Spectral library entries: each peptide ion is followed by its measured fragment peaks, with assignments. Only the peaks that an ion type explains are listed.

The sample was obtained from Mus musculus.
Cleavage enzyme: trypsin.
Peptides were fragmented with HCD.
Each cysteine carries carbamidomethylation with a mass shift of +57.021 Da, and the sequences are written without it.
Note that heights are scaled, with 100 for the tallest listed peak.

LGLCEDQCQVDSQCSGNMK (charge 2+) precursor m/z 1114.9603
m/z:171.113 y:7 ann:b2
m/z:262.085 y:6 ann:int(CE-CO)
m/z:274.122 y:12 ann:int(LC)
m/z:278.154 y:17 ann:y2
m/z:284.197 y:13 ann:b3
m/z:289.097 y:11 ann:int(QC)
m/z:290.080 y:24 ann:int(CE)
m/z:331.144 y:18 ann:int(GLC)
m/z:375.170 y:6 ann:y3-NH3
m/z:392.196 y:12 ann:y3
m/z:403.164 y:7 ann:int(LCE)
m/z:405.107 y:31 ann:int(CED)
m/z:416.233 y:9 ann:a4
m/z:419.134 y:6 ann:int(CSGN)
m/z:432.190 y:6 ann:y4-NH3
m/z:444.227 y:10 ann:b4
m/z:449.218 y:31 ann:y4
m/z:460.187 y:11 ann:int(GLCE)
m/z:532.180 y:6 ann:int(DQCQ)
m/z:533.166 y:17 ann:int(CEDQ)
m/z:536.250 y:42 ann:y5
m/z:545.276 y:6 ann:a5
m/z:573.272 y:8 ann:b5
m/z:670.288 y:8 ann:b6-H2O
m/z:679.255 y:9 ann:y6-NH3
m/z:688.298 y:18 ann:b6
m/z:696.281 y:57 ann:y6
m/z:798.349 y:7 ann:b7-H2O
m/z:806.326 y:5 ann:y7-H2O
m/z:807.313 y:15 ann:y7-NH3
m/z:816.360 y:11 ann:b7
m/z:824.339 y:14 ann:y7
m/z:894.348 y:9 ann:y8-NH3
m/z:911.371 y:72 ann:y8
m/z:1008.390 y:8 ann:y9-H2O
m/z:1009.376 y:11 ann:y9-NH3
m/z:1026.398 y:100 ann:y9
m/z:1104.447 y:7 ann:b9
m/z:1108.441 y:7 ann:y10-NH3
m/z:1125.466 y:49 ann:y10
m/z:1203.509 y:6 ann:b10
m/z:1235.521 y:6 ann:y11-H2O
m/z:1236.501 y:21 ann:y11-NH3
m/z:1253.526 y:25 ann:y11
m/z:1318.544 y:6 ann:b11
m/z:1396.534 y:12 ann:y12-NH3
m/z:1413.556 y:43 ann:y12
m/z:1524.591 y:20 ann:y13-NH3
m/z:1541.612 y:12 ann:y13
m/z:1639.625 y:6 ann:y14-NH3
m/z:1656.642 y:24 ann:y14
m/z:1785.691 y:14 ann:y15
Confidence in the match: confident

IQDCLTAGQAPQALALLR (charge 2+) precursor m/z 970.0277
m/z:175.119 y:36 ann:y1
m/z:197.128 y:12 ann:int(LT-H2O)
m/z:215.139 y:9 ann:int(LT)
m/z:225.123 y:16 ann:b2-NH3
m/z:226.118 y:8 ann:int(PQ)
m/z:227.176 y:10 ann:int(LL)
m/z:242.150 y:54 ann:b2
m/z:244.093 y:12 ann:int(QD)
m/z:276.066 y:13 ann:int(DC)
m/z:288.204 y:8 ann:y2
m/z:357.174 y:16 ann:b3
m/z:401.287 y:11 ann:y3
m/z:404.125 y:8 ann:int(QDC)
m/z:410.243 y:15 ann:int(PQAL)
m/z:472.325 y:17 ann:y4
m/z:517.203 y:14 ann:b4
m/z:881.558 y:87 ann:y8
m/z:952.598 y:51 ann:y9
m/z:1080.659 y:17 ann:y10
m/z:1137.676 y:100 ann:y11
m/z:1208.713 y:66 ann:y12
m/z:1309.761 y:71 ann:y13
m/z:1422.852 y:16 ann:y14
m/z:1582.883 y:10 ann:y15
m/z:1697.910 y:19 ann:y16
Confidence in the match: confident

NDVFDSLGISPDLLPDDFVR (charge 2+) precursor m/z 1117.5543
m/z:175.119 y:14 ann:y1
m/z:201.124 y:3 ann:int(SL)
m/z:202.082 y:4 ann:a2
m/z:215.103 y:3 ann:int(DV)
m/z:230.077 y:28 ann:b2
m/z:258.146 y:4 ann:int(SLG)
m/z:263.103 y:5 ann:int(FD)
m/z:274.188 y:3 ann:y2
m/z:301.151 y:6 ann:a3
m/z:311.136 y:4 ann:b3-H2O
m/z:312.119 y:4 ann:b3-NH3
m/z:329.146 y:49 ann:b3
m/z:332.124 y:5 ann:int(FDS-H2O)
m/z:350.135 y:6 ann:int(FDS)
m/z:362.171 y:6 ann:int(DVF)
m/z:373.172 y:3 ann:int(DSLG)
m/z:421.256 y:34 ann:y3
m/z:476.214 y:5 ann:b4
m/z:477.199 y:3 ann:int(DVFD)
m/z:536.284 y:34 ann:y4
m/z:591.238 y:4 ann:b5
m/z:660.261 y:5 ann:b6-H2O
m/z:678.271 y:7 ann:b6
m/z:731.335 y:6 ann:y6-NH3
m/z:748.363 y:69 ann:y6
m/z:773.348 y:4 ann:b7-H2O
m/z:791.354 y:3 ann:b7
m/z:830.368 y:4 ann:b8-H2O
m/z:831.353 y:6 ann:b8-NH3
m/z:848.380 y:10 ann:b8
m/z:861.449 y:17 ann:y7
m/z:961.456 y:3 ann:b9
m/z:974.532 y:43 ann:y8
m/z:1072.537 y:4 ann:y9-NH3
m/z:1089.558 y:11 ann:y9
m/z:1186.612 y:70 ann:y10
m/z:1255.635 y:4 ann:y11-H2O
m/z:1273.645 y:100 ann:y11
m/z:1386.730 y:19 ann:y12
m/z:1443.751 y:76 ann:y13
m/z:1556.832 y:15 ann:y14
m/z:1643.868 y:14 ann:y15
m/z:1758.898 y:10 ann:y16
m/z:1905.964 y:7 ann:y17
Confidence in the match: confident

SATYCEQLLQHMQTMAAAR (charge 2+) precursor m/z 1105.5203
m/z:175.119 y:35 ann:y1
m/z:519.277 y:100 ann:y5
m/z:620.320 y:14 ann:y6
m/z:748.377 y:19 ann:y7
m/z:879.425 y:54 ann:y8
m/z:1016.476 y:57 ann:y9
m/z:1144.537 y:51 ann:y10
m/z:1257.623 y:47 ann:y11
m/z:1370.702 y:25 ann:y12
m/z:1498.759 y:16 ann:y13
m/z:1627.808 y:12 ann:y14
m/z:1787.820 y:15 ann:y15
Confidence in the match: fairly confident

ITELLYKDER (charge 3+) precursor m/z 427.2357
m/z:102.055 y:7 ann:imm. E
m/z:136.076 y:31 ann:imm. Y
m/z:175.119 y:40 ann:y1
m/z:187.144 y:32 ann:a2
m/z:197.129 y:7 ann:b2-H2O
m/z:199.181 y:15 ann:int(LL-CO)
m/z:203.103 y:39 ann:int(TE-CO)
m/z:213.087 y:5 ann:int(TE-H2O)
m/z:215.139 y:24 ann:b2
m/z:227.175 y:7 ann:int(LL)
m/z:231.098 y:74 ann:int(TE)
m/z:243.134 y:12 ann:int(EL)
m/z:286.152 y:6 ann:y2-H2O
m/z:292.166 y:7 ann:int(YK)
m/z:304.162 y:100 ann:y2
m/z:326.171 y:6 ann:b3-H2O
m/z:344.182 y:33 ann:b3
m/z:355.677 y:12 ann:y5++
m/z:412.218 y:10 ann:y6++
m/z:419.189 y:15 ann:y3
m/z:457.267 y:4 ann:b4
m/z:468.762 y:17 ann:y7++
m/z:524.277 y:7 ann:y8-H2O++
m/z:533.283 y:6 ann:y8++
m/z:547.284 y:26 ann:y4
m/z:575.297 y:7 ann:y9-NH3++
m/z:583.807 y:13 ann:y9++
m/z:710.347 y:63 ann:y5
m/z:823.431 y:42 ann:y6
m/z:936.517 y:25 ann:y7
Confidence in the match: confident